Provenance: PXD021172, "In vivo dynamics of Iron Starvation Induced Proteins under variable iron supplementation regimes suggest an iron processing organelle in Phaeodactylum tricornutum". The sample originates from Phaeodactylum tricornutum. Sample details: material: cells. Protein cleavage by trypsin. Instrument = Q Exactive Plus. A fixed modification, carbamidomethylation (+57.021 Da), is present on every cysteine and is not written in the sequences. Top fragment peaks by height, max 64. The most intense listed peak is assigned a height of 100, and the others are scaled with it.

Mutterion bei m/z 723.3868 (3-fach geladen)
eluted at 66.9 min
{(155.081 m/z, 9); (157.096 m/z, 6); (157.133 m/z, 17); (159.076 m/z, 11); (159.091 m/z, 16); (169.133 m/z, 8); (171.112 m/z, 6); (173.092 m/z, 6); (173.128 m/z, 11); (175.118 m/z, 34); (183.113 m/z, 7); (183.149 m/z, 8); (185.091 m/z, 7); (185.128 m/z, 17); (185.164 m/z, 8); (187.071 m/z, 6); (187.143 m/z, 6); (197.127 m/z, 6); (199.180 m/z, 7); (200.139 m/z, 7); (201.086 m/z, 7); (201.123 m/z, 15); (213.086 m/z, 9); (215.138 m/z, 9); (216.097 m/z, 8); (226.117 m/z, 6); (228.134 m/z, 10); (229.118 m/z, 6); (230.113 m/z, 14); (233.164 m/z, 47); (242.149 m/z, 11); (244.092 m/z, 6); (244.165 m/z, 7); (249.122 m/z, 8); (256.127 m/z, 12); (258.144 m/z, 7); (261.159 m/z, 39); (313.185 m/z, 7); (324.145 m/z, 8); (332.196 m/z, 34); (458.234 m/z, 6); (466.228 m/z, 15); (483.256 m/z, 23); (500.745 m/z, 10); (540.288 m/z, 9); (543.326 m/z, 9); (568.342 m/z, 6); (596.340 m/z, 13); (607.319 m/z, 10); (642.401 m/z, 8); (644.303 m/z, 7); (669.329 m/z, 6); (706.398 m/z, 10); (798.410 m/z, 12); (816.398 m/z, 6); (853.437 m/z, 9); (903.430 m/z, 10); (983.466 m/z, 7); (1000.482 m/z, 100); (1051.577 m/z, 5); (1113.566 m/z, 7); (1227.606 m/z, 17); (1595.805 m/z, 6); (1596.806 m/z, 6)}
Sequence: FIALQPGTLNIPSFELHDR
Assignment confidence: 0.99
Runners-up: none
Monoisotopic mass: 2167.1426 Da
Explained intensity: 67%
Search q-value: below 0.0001
From protein: Uncharacterized protein (PTTT1_LOCUS24149, A0A8J9SWI7)
Position in protein: 479-497
Precursor neutral mass: 2167.139 Da
Peaks accounted for:
155.081 → int PG
157.096 → int PS-CO
157.133 → int IA-CO
159.076 → int GT
175.118 → y1+
185.091 → int PS
185.128 → int IA
187.143 → int TL-CO
197.127 → int TL-H2O
200.139 → int LN-CO
215.138 → int TL
226.117 → int QP
228.134 → int LN
233.164 → a2+
242.149 → int LQ
256.127 → int PGT
261.159 → b2+
313.185 → int ALQ
332.196 → b3+
483.256 → int PGTLN
500.745 → y8++
540.288 → y4+
596.340 → int PGTLNI
669.329 → y5+
798.410 → y14++
816.398 → y6+
853.437 → y15-H2O++
903.430 → y7+
1000.482 → y8+
1113.566 → y9+
1227.606 → y10+
1595.805 → y14+
1596.806 → y14+ M+1